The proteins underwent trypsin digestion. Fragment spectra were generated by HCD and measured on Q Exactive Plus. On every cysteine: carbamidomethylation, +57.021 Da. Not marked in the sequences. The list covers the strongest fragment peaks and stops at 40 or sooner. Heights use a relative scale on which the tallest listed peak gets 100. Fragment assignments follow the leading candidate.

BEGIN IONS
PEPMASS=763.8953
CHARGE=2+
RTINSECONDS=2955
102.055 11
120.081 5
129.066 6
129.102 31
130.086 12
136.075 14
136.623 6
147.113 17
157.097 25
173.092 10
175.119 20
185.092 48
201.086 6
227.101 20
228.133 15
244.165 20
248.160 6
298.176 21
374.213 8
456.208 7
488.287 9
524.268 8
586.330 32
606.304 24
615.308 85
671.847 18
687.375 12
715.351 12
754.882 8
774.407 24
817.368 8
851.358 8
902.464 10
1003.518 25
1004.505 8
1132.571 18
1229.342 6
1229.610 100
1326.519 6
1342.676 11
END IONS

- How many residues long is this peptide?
  Number of residues: 15.

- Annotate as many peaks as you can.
  175.119 is y1, 586.330 is y6, 687.375 is y7, 774.407 is y8, 902.464 is y9, 1003.518 is y10, 1132.571 is y11, 1229.610 is y12, 615.308 is y12++, 1342.676 is y13, 671.847 is y13++, 185.092 is b2, 298.176 is b3, 524.268 is b5, 606.304 is y12-H2O++, 157.097 is a2, 754.882 is parent-H2O++, 227.101 is int(PE), 456.208 is int(PETQ), 102.055 is E immonium

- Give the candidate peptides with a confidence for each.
  SPLPETQSTPGSGIR, 99%

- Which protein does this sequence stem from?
  1,3-beta-glucan synthase (Mp_3g24830, A0AAF6B4H1), residues 81 to 95.